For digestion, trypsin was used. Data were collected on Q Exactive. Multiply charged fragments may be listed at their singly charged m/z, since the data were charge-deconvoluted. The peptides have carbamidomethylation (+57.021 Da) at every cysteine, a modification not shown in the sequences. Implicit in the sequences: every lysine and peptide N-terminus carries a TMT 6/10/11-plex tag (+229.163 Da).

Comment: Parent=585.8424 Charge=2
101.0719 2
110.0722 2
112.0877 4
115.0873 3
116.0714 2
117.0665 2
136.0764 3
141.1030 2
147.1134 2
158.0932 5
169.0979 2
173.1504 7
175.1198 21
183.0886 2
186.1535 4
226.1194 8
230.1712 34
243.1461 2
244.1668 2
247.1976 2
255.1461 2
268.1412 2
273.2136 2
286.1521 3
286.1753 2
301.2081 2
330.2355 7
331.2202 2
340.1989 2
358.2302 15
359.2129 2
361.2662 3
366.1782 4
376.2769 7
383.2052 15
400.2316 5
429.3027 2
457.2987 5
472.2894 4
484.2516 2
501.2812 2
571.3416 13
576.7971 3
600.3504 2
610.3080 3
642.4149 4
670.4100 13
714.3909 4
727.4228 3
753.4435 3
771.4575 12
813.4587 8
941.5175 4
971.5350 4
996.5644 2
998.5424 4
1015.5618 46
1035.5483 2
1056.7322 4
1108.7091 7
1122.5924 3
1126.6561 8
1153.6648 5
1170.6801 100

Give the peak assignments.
[(101.0719, "imm. Q"), (112.0877, "imm. R-NH3"), (158.0932, "y1-NH3"), (175.1198, "y1"), (230.1712, "cleaved tag"), (286.1521, "y2-NH3"), (330.2355, "a1"), (358.2302, "b1"), (383.2052, "y3-NH3"), (400.2316, "y3"), (429.3027, "a2"), (457.2987, "b2"), (484.2516, "y4-NH3"), (501.2812, "y4"), (571.3416, "b3"), (600.3504, "y5"), (642.4149, "a4"), (670.4100, "b4"), (714.3909, "y6"), (753.4435, "b5-H2O"), (771.4575, "b5"), (813.4587, "y7"), (996.5644, "b7"), (1170.6801, "precursor")]

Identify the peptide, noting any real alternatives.
QVNVTPQR
Assignment confidence: near certain

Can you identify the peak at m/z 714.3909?
The m/z 714.3909 peak is y6, meaning the last 6 residues (NVTPQR), charge 1+.

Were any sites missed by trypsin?
There are none.

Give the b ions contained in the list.
b1, b2, b3, b4, b5 and b7.

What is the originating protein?
ABC-type transporter, periplasmic component: PAAT family (H16_A0772, Q0KDK2), residues 107 to 114.